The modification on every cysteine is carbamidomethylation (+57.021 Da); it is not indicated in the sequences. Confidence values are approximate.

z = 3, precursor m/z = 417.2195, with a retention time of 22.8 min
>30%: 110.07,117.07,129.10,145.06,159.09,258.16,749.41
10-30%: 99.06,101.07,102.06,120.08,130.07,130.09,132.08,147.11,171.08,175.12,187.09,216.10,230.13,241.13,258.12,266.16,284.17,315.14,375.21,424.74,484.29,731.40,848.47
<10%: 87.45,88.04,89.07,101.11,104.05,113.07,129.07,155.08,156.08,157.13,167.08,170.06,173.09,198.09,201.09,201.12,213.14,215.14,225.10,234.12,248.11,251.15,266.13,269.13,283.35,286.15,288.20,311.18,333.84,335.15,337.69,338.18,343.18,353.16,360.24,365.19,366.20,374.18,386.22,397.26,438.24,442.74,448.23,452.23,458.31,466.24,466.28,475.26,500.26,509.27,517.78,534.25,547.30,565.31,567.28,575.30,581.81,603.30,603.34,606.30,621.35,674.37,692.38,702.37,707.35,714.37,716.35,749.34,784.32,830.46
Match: SGAWVGAHSLHK
Confidence: 0.99
Elemental formula: C56H84N18O15 | Theoretical neutral mass: 1248.6364 Da | Mass error: +0.3 ppm | Backbone bonds with an ion: 11 of 11 | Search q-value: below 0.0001 | From protein: Peptidase S1 domain-containing protein (LOC127357031, A0A8C4IT67) | Protein positions: 107-118 | Residues whose order the peaks leave open: none
Fragment ions:
147.11  y1
284.17  y2
397.26  y3
484.29  y4
621.35  y5
311.18  y5++
692.38  y6
749.41  y7
375.21  y7++
848.47  y8
424.74  y8++
517.78  y9++
581.81  y11++
145.06  b2
216.10  b3
129.10  y1-H2O
130.09  y1-NH3
266.16  y2-H2O
466.28  y4-H2O
603.34  y5-H2O
674.37  y6-H2O
337.69  y6-H2O++
338.18  y6-NH3++
731.40  y7-H2O
366.20  y7-H2O++
830.46  y8-H2O
509.27  y9-NH3++
198.09  b3-H2O
117.07  a2
101.07  GA-CO internal
129.07  GA internal
201.12  SL internal
225.10  HS internal
230.13  AW-CO internal
251.15  LH internal
258.12  AW internal
258.16  WV-CO internal
266.13  GAH internal
286.15  WV internal
315.14  GAW internal
343.18  WVG internal
353.16  GAHS internal
365.19  VGAH internal
101.11  immonium K
110.07  immonium H
159.09  immonium W

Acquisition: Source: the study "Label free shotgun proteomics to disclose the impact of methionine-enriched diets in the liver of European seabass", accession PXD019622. Organism: Dicentrarchus labrax. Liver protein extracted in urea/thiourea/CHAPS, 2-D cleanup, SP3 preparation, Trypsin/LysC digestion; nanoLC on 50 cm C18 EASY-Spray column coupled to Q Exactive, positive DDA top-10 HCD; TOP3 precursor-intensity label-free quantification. Experimental condition: material: liver; time: 85 days of feeding. Protein digestion was performed with trypsin. The peptides were measured on Q Exactive.